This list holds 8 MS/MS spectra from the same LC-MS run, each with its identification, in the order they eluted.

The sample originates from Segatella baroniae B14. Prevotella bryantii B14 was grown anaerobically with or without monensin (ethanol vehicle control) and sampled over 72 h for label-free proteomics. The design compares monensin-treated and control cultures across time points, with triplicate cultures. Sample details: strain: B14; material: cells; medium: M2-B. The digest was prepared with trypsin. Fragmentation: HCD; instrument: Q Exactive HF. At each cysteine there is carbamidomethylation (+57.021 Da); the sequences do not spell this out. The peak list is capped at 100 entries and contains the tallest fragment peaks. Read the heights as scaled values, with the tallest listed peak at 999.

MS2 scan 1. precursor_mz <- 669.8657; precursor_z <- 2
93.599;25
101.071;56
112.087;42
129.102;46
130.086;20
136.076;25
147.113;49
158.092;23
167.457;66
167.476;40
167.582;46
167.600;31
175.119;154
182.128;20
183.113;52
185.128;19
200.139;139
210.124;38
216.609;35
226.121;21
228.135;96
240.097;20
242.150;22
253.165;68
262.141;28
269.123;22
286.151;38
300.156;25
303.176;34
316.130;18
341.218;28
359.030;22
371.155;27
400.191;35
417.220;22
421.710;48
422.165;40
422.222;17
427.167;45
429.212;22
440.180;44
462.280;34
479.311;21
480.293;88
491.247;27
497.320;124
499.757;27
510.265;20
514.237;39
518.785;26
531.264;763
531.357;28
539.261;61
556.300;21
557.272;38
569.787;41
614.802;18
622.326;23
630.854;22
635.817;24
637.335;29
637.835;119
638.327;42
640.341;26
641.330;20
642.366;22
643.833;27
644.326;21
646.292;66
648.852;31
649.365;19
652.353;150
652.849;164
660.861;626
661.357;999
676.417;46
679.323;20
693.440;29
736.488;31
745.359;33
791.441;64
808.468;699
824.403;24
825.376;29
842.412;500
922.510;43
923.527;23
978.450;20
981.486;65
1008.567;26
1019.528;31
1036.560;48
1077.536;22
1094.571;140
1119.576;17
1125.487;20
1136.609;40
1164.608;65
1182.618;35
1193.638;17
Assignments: 101.071 a1; 112.087 Imm-R-17; 158.092 y1-17; 175.119 y1; 200.139 a2; 210.124 b2-18; 228.135 b2; 286.151 y2-17; 303.176 y2; 341.218 b3; 400.191 y3-17; 417.220 y3; 421.710 y7^2; 479.311 b4-18; 480.293 b4-17; 491.247 y8-17^2; 497.320 b4; 499.757 y8^2; 510.265 b9-17^2; 514.237 y4-17; 518.785 b9^2; 531.264 y4; 556.300 y9^2; 646.292 y5; 660.861 precursor-18^2; 661.357 precursor-17^2; 676.417 b6-17; 693.440 b6; 745.359 y6; 791.441 b7-17; 808.468 b7; 824.403 y7-18; 842.412 y7; 922.510 b8; 981.486 y8-17; 1019.528 b9-17; 1036.560 b9; 1094.571 y9-17; 1164.608 b10; 1193.638 y10-17
Best candidate: QVLRPVDNNQR
Confidence in the match: 0.99
Calculated mass: 1337.7164 Da; Error: +0.3 ppm

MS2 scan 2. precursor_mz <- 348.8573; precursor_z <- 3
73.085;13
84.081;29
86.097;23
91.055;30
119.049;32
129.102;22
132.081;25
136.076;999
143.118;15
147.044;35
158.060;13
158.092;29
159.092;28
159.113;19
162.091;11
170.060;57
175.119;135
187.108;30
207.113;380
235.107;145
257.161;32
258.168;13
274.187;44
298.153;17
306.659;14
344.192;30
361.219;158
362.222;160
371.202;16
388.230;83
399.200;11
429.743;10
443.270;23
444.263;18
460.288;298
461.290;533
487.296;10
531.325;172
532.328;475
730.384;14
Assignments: 84.081 Imm-K-17; 158.092 b2^2; 159.092 Imm-W; 175.119 y1; 257.161 y2-17; 274.187 y2; 298.153 b2-17; 371.202 y3-17; 388.230 y3; 429.743 y7^2; 487.296 y4; 730.384 y6
Best candidate: WKNEVNVR
Confidence in the match: 0.90
Calculated mass: 1043.5512 Da; Error: -1.1 ppm

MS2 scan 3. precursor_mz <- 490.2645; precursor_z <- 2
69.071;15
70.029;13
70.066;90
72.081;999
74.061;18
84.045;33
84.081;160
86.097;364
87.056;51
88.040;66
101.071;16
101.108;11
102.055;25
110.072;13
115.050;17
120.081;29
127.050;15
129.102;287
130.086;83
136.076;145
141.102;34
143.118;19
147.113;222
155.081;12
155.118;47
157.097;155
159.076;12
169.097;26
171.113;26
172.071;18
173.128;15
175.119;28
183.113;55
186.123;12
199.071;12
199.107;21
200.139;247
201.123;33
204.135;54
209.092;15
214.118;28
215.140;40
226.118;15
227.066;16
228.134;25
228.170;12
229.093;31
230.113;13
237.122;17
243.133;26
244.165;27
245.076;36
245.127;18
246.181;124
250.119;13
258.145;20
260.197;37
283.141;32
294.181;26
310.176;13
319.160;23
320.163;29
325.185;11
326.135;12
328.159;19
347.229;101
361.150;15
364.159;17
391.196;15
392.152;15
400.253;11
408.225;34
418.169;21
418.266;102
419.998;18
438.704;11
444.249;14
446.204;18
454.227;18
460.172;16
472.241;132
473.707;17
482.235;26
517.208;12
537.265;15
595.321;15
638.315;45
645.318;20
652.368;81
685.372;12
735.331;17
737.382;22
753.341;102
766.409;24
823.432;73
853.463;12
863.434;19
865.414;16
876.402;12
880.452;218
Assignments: 72.081 Imm-V; 84.081 Imm-K-17; 86.097 Imm-L/I; 87.056 Imm-N; 101.108 Imm-K; 115.050 GG internal; 129.102 a2; 130.086 y1-17; 136.076 Imm-Y; 147.113 y1; 157.097 b2; 159.076 AS internal; 172.071 GN internal; 173.128 SL-28 internal; 183.113 SL-18 internal; 186.123 a3; 201.123 SL internal; 214.118 b3; 229.093 GGN internal; 230.113 AAS internal; 260.197 y2; 328.159 b4; 347.229 y3; 400.253 y4-18; 418.266 y4; 652.368 y6; 766.409 y7; 823.432 y8; 863.434 y9-17; 880.452 y9
Best candidate: VGGNYAASLK
Confidence in the match: 0.99
Calculated mass: 978.5134 Da; Error: +1.0 ppm
Probable second peptide in the scan: NIDTENFK [z=2] - 228.134 b2; 294.181 y2; 408.225 y3; 537.265 y4; 638.315 y5; 753.341 y6

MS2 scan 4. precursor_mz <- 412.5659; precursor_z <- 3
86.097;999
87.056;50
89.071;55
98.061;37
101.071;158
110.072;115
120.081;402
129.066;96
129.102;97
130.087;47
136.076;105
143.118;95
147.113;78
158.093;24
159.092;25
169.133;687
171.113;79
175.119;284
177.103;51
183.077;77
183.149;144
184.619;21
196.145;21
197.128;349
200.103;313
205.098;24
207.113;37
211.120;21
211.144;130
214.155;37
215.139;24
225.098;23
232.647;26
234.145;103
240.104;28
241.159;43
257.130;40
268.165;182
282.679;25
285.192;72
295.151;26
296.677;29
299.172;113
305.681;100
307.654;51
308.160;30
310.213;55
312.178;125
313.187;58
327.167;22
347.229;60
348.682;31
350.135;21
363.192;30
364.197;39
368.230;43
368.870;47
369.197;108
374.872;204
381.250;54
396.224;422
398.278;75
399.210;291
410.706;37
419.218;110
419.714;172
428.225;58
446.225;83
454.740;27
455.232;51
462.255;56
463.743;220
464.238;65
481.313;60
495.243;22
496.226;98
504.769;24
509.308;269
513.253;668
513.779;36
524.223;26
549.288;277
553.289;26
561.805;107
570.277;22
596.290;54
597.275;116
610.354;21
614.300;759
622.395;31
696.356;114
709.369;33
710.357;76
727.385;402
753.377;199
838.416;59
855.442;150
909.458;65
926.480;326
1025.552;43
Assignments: 86.097 Imm-L/I; 87.056 Imm-N; 101.071 Imm-Q; 110.072 Imm-H; 143.118 VA-28 internal; 158.093 y1-17; 169.133 PV-28 internal; 171.113 VA internal; 175.119 y1; 183.149 a2; 197.128 PV internal; 200.103 AQ internal; 211.144 b2; 215.139 IT internal; 225.098 SH internal; 257.130 y4^2; 268.165 PVA internal; 295.151 y2-17; 299.172 VAQ internal; 307.654 y5^2; 310.213 b3; 312.178 y2; 313.187 AQI internal; 364.197 y6^2; 374.872 y10^3; 381.250 b4; 396.224 PVAQ internal; 399.210 y3; 419.218 y7-18^2; 419.714 y7-17^2; 428.225 y7^2; 454.740 y8-18^2; 455.232 y8-17^2; 463.743 y8^2; 481.313 a5; 495.243 y4-18; 496.226 y4-17; 504.769 y9-17^2; 509.308 b5; 513.253 y4; 553.289 y10-17^2; 561.805 y10^2; 596.290 y5-18; 597.275 y5-17; 610.354 PVAQIT internal; 614.300 y5; 622.395 b6; 709.369 y6-18; 710.357 y6-17; 727.385 y6; 838.416 y7-17; 855.442 y7; 909.458 y8-17; 926.480 y8; 1025.552 y9
Best candidate: LPVAQITNSHR
Confidence in the match: 0.99
Calculated mass: 1234.6782 Da; Error: -1.9 ppm

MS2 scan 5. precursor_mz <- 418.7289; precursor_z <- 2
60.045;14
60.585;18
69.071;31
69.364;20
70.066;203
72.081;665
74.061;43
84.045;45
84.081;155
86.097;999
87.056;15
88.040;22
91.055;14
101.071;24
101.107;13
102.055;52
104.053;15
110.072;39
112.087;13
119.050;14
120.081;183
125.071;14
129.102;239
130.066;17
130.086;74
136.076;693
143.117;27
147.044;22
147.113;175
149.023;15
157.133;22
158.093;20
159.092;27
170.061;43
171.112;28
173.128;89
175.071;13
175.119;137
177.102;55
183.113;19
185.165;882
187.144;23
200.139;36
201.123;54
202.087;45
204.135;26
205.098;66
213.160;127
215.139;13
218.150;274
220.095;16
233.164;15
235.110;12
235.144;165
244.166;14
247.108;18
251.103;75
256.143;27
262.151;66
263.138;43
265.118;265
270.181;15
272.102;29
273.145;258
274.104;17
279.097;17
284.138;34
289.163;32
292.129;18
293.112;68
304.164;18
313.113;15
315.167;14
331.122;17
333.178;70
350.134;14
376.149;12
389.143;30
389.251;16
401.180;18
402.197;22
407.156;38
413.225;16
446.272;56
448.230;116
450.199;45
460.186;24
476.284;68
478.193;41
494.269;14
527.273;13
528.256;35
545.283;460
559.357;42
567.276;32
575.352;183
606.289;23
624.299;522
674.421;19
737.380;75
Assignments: 60.045 Imm-S; 72.081 Imm-V; 84.081 Imm-K-17; 86.097 Imm-L/I; 88.040 Imm-D; 101.107 Imm-K; 120.081 Imm-F; 129.102 y1-18; 130.086 y1-17; 143.117 IG-28 internal; 147.113 y1; 171.112 IG internal; 177.102 GF-28 internal; 185.165 a2; 200.139 y2-18; 201.123 y2-17; 205.098 GF internal; 213.160 b2; 218.150 y2; 270.181 b3; 274.104 SDA internal; 292.129 GFS internal; 315.167 y3-18; 333.178 y3; 350.134 FSD internal; 402.197 y4-18; 407.156 GFSD internal; 567.276 y5; 606.289 y6-18; 624.299 y6; 737.380 y7
Best candidate: VIGFSDAK
Confidence in the match: 0.99
Calculated mass: 835.4440 Da; Error: -0.9 ppm

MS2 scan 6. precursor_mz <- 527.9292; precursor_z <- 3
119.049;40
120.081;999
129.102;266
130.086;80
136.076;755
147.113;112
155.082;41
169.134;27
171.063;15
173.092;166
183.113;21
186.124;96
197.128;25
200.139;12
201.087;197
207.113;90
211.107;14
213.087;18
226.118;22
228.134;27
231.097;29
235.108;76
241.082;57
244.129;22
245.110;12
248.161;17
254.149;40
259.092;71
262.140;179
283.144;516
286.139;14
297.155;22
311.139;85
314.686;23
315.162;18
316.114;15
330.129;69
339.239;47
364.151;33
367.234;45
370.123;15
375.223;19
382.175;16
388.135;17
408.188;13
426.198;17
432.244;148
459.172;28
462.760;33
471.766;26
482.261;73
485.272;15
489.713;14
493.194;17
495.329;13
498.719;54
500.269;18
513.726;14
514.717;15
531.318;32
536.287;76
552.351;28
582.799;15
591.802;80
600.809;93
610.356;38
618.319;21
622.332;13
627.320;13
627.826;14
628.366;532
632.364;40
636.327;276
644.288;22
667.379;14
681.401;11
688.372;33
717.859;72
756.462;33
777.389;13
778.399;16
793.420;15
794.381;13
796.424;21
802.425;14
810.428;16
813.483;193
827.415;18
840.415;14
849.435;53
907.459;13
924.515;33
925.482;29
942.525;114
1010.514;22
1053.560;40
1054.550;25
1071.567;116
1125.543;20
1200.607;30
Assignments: 120.081 Imm-F; 129.102 y1-18; 130.086 y1-17; 136.076 Imm-Y; 147.113 y1; 169.134 PV-28 internal; 173.092 AE-28 internal; 186.124 GK internal; 197.128 PV internal; 201.087 AE internal; 207.113 YA-28 internal; 231.097 EE-28 internal; 235.108 YA internal; 241.082 EE-18 internal; 244.129 y2-18; 245.110 y2-17; 254.149 PVG internal; 259.092 EE internal; 262.140 y2; 283.144 a2; 286.139 GID internal; 311.139 b2; 314.686 y6^2; 316.114 EEG internal; 330.129 AEE internal; 364.151 YAE internal; 367.234 PVGI internal; 370.123 EEE-18 internal; 375.223 y3; 382.175 b3; 388.135 EEE internal; 432.244 y4; 459.172 AEEE internal; 462.760 y9-18^2; 471.766 y9^2; 482.261 PVGID internal; 493.194 YAEE internal; 531.318 y5; 536.287 y10^2; 591.802 y11-18^2; 600.809 y11^2; 610.356 y6-18; 627.320 y12-18^2; 627.826 y12-18^2 M+1; 628.366 y6; 636.327 y12^2; 717.859 y13^2; 756.462 y7; 813.483 y8; 924.515 y9-18; 942.525 y9; 1053.560 y10-18; 1054.550 y10-17; 1071.567 y10; 1200.607 y11
Best candidate: FYAEEEGKPVGIDK
Confidence in the match: 0.99
Calculated mass: 1580.7722 Da; Error: -4.1 ppm

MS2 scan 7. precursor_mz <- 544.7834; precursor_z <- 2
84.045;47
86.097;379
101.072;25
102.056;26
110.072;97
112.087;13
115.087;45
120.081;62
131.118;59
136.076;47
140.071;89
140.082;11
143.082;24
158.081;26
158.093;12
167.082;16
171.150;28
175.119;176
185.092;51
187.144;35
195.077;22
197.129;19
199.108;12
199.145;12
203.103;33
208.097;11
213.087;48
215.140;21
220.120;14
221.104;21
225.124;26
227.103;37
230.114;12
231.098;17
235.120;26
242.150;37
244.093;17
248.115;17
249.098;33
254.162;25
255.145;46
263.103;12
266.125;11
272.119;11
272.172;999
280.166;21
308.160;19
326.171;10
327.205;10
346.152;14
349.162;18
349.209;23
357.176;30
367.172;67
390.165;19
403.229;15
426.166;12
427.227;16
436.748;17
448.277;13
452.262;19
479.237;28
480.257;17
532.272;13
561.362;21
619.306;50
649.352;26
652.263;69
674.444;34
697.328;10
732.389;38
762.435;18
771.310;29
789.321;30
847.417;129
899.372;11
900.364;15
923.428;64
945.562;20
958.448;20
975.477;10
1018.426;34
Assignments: 84.045 Imm-E-18; 86.097 Imm-L/I; 101.072 Imm-Q; 102.056 Imm-E; 112.087 Imm-R-17; 158.093 y1-17; 175.119 y1; 225.124 b2-17; 242.150 b2; 357.176 b3; 403.229 y3; 479.237 y8-18^2; 532.272 y4; 619.306 y5; 732.389 y6; 847.417 y7; 958.448 y8-17; 975.477 y8
Best candidate: LQDLSELDR
Confidence in the match: 0.99
Calculated mass: 1087.5510 Da; Error: +1.2 ppm

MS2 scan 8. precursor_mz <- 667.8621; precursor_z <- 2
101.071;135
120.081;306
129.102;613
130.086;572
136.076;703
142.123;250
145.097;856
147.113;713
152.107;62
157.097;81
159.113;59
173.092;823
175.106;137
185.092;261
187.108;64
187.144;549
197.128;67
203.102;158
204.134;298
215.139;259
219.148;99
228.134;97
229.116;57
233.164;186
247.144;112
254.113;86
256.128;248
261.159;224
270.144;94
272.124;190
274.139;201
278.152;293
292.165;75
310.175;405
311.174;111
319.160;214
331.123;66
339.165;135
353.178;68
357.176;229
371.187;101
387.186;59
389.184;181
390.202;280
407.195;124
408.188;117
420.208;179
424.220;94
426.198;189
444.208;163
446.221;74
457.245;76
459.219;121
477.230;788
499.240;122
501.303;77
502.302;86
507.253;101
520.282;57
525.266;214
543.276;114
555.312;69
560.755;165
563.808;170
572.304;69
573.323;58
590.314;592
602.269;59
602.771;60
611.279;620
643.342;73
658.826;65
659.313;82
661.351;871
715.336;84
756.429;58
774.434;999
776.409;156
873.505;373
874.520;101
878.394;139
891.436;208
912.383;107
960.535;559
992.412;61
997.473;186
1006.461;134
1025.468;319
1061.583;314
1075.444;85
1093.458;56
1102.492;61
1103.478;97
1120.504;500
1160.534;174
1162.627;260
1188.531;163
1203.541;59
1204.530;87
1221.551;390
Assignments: 129.102 y1-18; 130.086 y1-17; 145.097 a2; 147.113 y1; 173.092 b2; 175.106 TT-28 internal; 185.092 TT-18 internal; 187.108 y2-17; 203.102 TT internal; 204.134 y2; 256.128 b3-18; 274.139 b3; 319.160 y3; 331.123 GTDG internal; 357.176 b4-18; 387.186 LGTD internal; 420.208 y4; 444.208 b5-18; 459.219 y5-18; 477.230 y5; 543.276 b6-18; 572.304 y6-18; 590.314 y6; 643.342 y7-18; 661.351 y7; 756.429 y8-18; 774.434 y8; 873.505 y9; 960.535 y10; 1061.583 y11; 1162.627 y12
Best candidate: TATTSVIALGTDGK
Confidence in the match: 0.99
Calculated mass: 1333.7089 Da; Error: +0.6 ppm